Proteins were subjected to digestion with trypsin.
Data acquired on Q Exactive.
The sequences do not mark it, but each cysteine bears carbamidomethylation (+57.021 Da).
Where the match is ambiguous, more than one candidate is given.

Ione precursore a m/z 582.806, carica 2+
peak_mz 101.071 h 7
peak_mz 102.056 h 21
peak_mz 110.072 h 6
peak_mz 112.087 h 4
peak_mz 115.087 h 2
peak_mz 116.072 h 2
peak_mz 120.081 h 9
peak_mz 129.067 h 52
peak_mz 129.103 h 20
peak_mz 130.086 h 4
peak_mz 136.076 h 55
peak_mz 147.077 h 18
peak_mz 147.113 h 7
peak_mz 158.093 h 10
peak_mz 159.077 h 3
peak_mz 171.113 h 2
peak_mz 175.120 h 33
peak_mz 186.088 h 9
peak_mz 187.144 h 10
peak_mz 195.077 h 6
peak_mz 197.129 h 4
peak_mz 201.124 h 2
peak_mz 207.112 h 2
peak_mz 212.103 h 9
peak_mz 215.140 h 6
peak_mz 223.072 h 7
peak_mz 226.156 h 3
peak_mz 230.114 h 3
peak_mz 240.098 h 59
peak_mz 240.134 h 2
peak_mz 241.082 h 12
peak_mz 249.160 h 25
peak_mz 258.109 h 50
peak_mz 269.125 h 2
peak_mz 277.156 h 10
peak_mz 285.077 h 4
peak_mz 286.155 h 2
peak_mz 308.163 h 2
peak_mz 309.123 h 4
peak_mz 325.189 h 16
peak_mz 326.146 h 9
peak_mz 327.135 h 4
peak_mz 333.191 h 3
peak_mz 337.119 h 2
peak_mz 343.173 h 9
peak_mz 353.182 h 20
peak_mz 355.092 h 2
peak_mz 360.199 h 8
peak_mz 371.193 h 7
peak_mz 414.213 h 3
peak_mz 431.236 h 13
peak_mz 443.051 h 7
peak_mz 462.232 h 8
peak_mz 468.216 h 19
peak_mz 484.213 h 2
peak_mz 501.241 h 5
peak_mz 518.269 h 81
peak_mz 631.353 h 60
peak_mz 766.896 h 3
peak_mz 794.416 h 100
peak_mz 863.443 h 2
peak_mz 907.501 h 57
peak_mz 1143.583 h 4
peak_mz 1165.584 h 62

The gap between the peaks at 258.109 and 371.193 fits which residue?
The separation is 113.084, consistent with leucine or isoleucine (L/I) at residue mass 113.084.

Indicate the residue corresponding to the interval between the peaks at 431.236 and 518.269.
The peaks are 87.033 apart, matching serine (S) with residue mass 87.032.

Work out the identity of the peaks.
{"y1": 175.120, "y3": 360.199, "y4": 431.236, "y5": 518.269, "y6": 631.353, "y7": 794.416, "y8": 907.501, "b2": 258.109, "b3": 371.193, "y1-NH3": 158.093, "y2-NH3": 286.155, "y3-NH3": 343.173, "y4-NH3": 414.213, "y5-NH3": 501.241, "b2-H2O": 240.098, "b2-NH3": 241.082, "b3-H2O": 353.182, "a1": 102.056, "a2": 230.114, "int. AG": 129.067, "int. SA": 159.077, "int. GQ": 186.088, "int. IS": 201.124, "int. IY-CO": 249.160, "int. IY": 277.156, "imm. Q": 101.071, "imm. R-NH3": 112.087, "imm. Y": 136.076}

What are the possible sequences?
EQIYISAGQR (99%)